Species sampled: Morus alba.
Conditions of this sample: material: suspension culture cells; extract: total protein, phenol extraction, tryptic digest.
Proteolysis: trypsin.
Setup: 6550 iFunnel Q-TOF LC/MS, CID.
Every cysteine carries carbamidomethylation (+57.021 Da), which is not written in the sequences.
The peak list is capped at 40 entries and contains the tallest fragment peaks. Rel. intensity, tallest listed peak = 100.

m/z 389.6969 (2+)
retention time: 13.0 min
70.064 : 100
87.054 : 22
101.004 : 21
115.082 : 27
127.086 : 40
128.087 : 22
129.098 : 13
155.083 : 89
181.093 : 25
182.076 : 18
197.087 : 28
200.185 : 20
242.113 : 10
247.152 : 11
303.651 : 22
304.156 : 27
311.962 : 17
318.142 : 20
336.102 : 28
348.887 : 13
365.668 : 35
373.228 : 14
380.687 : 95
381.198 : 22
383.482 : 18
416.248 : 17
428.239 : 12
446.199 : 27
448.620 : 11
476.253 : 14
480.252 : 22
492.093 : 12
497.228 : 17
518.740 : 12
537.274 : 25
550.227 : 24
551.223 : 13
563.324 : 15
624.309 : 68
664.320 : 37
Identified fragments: imm P = 70.064 | a(2) = 127.086 | b(2) = 155.083 | b(3) = 242.113 | y(6)-H2O 2+ = 303.651 | prec-H2O 2+ = 380.687 | b(5) = 446.199 | y(4) = 480.252 | y(5) = 537.274 | y(6) = 624.309
Peptide call: GPSGFSAR (highly likely, 95%)
Modifications: none
Chemical formula: C33H51N11O11
Matched intensity: 46%
Bond coverage: 4 of 7
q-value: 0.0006
Order taken from the database: G1-P2, S6-R8